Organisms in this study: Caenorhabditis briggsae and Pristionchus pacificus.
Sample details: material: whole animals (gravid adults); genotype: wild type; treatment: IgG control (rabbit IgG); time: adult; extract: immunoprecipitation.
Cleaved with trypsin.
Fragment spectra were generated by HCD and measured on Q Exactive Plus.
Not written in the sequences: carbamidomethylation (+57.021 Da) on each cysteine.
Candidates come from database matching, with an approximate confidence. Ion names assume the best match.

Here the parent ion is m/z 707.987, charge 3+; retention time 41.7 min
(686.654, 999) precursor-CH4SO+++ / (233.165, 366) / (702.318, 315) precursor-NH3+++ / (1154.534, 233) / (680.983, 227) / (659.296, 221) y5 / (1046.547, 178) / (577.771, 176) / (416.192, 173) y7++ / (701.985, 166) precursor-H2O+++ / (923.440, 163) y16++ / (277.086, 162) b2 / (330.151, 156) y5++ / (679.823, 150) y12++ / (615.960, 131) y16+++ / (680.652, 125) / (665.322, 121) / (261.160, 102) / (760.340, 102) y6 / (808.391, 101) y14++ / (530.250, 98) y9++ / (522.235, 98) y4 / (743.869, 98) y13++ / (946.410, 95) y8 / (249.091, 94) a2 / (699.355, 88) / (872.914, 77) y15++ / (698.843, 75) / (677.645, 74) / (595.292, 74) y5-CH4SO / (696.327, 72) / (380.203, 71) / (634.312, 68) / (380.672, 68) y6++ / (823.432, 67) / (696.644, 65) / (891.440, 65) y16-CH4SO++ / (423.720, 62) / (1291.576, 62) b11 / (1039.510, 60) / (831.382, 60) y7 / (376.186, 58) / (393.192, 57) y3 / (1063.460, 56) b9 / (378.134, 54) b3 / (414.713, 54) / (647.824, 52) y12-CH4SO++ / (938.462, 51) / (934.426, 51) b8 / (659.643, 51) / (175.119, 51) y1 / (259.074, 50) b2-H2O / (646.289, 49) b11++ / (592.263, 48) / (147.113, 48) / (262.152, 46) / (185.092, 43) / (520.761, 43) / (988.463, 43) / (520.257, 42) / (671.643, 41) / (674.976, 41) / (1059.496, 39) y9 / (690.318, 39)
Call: M(+15.99)ETEEKGIELDATHEM(+15.99)AR
Confidence in the match: 0.99
Molecular formula: C85H140N24O35S2
Monoisotopic mass: 2120.9354 Da
Share of listed intensity explained: 59%
Protein's organism: Pristionchus pacificus
Observed mass: 2120.939 Da